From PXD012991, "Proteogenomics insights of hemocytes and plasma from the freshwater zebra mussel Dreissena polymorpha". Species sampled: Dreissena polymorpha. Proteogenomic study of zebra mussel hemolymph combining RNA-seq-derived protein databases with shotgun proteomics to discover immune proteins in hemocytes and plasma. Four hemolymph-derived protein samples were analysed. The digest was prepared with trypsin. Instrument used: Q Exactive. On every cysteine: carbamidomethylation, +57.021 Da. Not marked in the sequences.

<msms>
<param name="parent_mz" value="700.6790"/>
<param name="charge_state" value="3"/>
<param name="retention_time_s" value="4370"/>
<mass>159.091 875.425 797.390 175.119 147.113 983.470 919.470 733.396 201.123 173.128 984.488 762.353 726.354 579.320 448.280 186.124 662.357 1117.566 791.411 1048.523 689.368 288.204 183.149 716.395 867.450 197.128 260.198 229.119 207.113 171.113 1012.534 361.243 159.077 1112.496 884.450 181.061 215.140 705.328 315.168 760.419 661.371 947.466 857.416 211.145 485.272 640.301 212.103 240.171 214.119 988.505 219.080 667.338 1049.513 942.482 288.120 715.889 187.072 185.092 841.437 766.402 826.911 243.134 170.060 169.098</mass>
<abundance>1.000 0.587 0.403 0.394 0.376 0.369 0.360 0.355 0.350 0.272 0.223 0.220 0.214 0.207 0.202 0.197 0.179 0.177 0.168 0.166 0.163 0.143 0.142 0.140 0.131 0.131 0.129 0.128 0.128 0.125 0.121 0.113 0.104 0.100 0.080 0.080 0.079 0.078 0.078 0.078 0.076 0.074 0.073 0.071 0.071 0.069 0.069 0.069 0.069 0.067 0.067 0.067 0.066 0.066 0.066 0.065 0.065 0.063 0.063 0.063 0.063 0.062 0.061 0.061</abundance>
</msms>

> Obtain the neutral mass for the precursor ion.
Mass (neutral) 2099.015 Da, computed as (m/z − 1.00728) × 3.

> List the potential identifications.
IGKGEGFADLEWAM[+15.9949]MSTIK
Match probability: 95%
Could also be: IGKGEGFADLEWAMM[+15.9949]STIK [5%]
The peaks do not settle the modification site.

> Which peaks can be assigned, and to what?
- y1, 147.113
- y2, 260.198
- y3, 361.243
- y4, 448.280
- y5, 579.320
- y6, 726.354
- y7, 797.390
- y8, 983.470
- y9, 1112.496
- b2, 171.113
- b5, 485.272
- b7, 689.368
- b9, 875.425
- b10, 988.505
- b11, 1117.566
- y6-CH4SO, 662.357
- y7-CH4SO, 733.396
- y8-CH4SO, 919.470
- b9-H2O, 857.416
- a7, 661.371
- int. GE-CO, 159.077
- int. GK, 186.124
- int. GE, 187.072
- int. TI-H2O, 197.128
- int. DL-CO, 201.123
- int. TI, 215.140
- int. AM[+15.9949], 219.080
- int. DL, 229.119
- int. LE, 243.134
- int. KGE, 315.168
- imm W, 159.091

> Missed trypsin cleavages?
1 left uncut: after K3.

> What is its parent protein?
Methenyltetrahydrofolate synthase domain-containing protein (DPMN_070751, A0A9D3Z3N2), residues 188 to 206.